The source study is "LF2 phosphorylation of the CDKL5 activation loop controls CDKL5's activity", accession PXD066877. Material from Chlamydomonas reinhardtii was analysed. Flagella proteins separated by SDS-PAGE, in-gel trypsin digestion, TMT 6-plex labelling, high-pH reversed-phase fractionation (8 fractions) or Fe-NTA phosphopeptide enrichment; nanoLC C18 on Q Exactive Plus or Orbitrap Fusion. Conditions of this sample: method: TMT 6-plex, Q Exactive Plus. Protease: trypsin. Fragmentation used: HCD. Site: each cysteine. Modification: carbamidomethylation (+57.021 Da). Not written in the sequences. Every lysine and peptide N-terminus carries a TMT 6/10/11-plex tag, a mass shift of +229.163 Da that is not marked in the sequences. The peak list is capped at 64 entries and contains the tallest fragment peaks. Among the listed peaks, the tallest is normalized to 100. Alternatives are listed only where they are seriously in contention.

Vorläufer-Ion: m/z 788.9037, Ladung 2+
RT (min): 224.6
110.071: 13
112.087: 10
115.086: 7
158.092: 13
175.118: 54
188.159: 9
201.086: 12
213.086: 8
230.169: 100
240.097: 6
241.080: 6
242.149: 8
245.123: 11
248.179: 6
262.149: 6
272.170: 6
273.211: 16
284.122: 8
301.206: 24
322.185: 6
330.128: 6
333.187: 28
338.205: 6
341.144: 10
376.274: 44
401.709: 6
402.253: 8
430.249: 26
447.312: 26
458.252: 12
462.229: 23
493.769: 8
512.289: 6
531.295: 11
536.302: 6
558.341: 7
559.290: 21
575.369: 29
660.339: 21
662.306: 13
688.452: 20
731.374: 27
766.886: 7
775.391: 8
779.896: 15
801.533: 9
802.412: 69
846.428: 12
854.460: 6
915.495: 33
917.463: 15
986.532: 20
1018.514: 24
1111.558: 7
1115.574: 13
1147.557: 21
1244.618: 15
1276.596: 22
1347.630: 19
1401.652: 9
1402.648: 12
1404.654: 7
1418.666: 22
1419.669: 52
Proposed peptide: AEETAALAEEASR - 0.99
PTMs: only the fixed ones | Chemical formula: C62[13C]4H110N17[15N]O26 | Calculated mass: 1575.7943 Da | Error: -0.9 ppm | Bond coverage: 12 of 12 | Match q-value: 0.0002 | Protein: Uncharacterized protein (CHLRE_17g739201v5, A8IR09) | Position in protein: 305-317 | Taxon: Chlamydomonas reinhardtii | Neutral mass: 1575.793 Da | Stretches of unproven order: none
Ion assignments: 112.087 immonium R-NH3, 158.092 y_1-NH3, 175.118 y_1, 201.086 int(AE), 230.169 whole tag, 245.123 y_2-NH3, 262.149 y_2, 273.211 a_1, 301.206 b_1, 330.128 int(AEE), 333.187 y_3, 402.253 a_2, 430.249 b_2, 462.229 y_4, 531.295 a_3, 559.290 b_3, 660.339 b_4, 662.306 y_6, 731.374 b_5, 775.391 y_7, 779.896 prec-H2O++, 802.412 b_6, 846.428 y_8, 915.495 b_7, 917.463 y_9, 986.532 b_8, 1018.514 y_10, 1115.574 b_9, 1147.557 y_11, 1244.618 b_10, 1276.596 y_12